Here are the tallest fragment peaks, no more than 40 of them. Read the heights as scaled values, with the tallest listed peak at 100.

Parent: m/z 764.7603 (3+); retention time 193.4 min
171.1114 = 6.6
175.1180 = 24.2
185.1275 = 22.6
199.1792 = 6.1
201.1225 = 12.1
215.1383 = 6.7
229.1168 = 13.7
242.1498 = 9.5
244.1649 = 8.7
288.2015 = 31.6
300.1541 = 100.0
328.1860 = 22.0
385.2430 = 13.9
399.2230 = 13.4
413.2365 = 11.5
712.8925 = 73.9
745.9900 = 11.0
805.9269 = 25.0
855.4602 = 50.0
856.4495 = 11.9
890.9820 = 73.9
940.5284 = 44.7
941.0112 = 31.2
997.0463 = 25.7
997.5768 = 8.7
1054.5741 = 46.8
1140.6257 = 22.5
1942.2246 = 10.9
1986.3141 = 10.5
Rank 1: AIDLVAVADQRPIEALEAELR, 99%
Mods: none | Chemical formula: C100H170N28O33 | Calculated mass: 2291.2485 Da | Matched intensity: 80% | Bond coverage: 10 of 20 | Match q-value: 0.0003 | Order not shown by the fragments: A1-I2, A8-D9, Q10-R11, P12-E19
Peak annotations: 171.1114 (int VA) | 175.1180 (y1) | 185.1275 (b2) | 201.1225 (int ID-CO) | 229.1168 (int ID) | 242.1498 (int AVA) | 288.2015 (y2) | 300.1541 (b3) | 328.1860 (int DLV) | 385.2430 (a4) | 399.2230 (int DLVA) | 413.2365 (b4) | 712.8925 (y12²⁺) | 805.9269 (y14²⁺) | 855.4602 (y15²⁺) | 890.9820 (y16²⁺) | 997.0463 (y18²⁺) | 1054.5741 (y19²⁺) | 1140.6257 (y10)

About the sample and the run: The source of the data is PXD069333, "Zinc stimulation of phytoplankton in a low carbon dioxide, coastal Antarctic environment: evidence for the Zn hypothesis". enzyme=trypsin. Spectra were acquired on Orbitrap Fusion.